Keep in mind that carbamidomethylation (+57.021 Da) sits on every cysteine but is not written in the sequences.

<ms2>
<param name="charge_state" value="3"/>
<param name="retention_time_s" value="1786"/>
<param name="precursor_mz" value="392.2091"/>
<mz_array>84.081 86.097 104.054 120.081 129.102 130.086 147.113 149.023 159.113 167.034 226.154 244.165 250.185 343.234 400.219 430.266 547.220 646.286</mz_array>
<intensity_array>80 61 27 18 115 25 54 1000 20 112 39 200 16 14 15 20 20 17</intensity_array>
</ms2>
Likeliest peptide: VKGDMDVSVPK [0.99]
Molecular formula: C50H87N13O17S
Precursor error: -0.8 ppm
Intensity explained: 33%
Bonds covered: 6 of 10
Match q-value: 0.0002
Taxon: Homo sapiens
Residues whose order the peaks leave open: V1-D4, M5-D6
Ion assignments: 84.081 = Imm-K-NH3, 104.054 = Imm-M, 129.102 = y1-H2O, 130.086 = y1-NH3, 147.113 = y1, 226.154 = y2-H2O, 244.165 = y2, 343.234 = y3, 400.219 = b4, 430.266 = y4, 646.286 = b6

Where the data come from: The sample is from Homo sapiens. Cryo-milled skin was extracted step-wise into a cellular fraction (NaCl/CHAPS), a soluble ECM fraction (chaotrope) and an insoluble ECM fraction (CNBr digest). Each fraction was digested by FASP with trypsin and analysed by nanoLC C18 120-min gradient on an LTQ Orbitrap Velos with top-20 CID. Recorded for this sample: material: skin, forearm (sun-exposed); extract: cellular fraction (NaCl/CHAPS). The proteins underwent trypsin digestion. Acquisition instrument: LTQ Orbitrap Velos.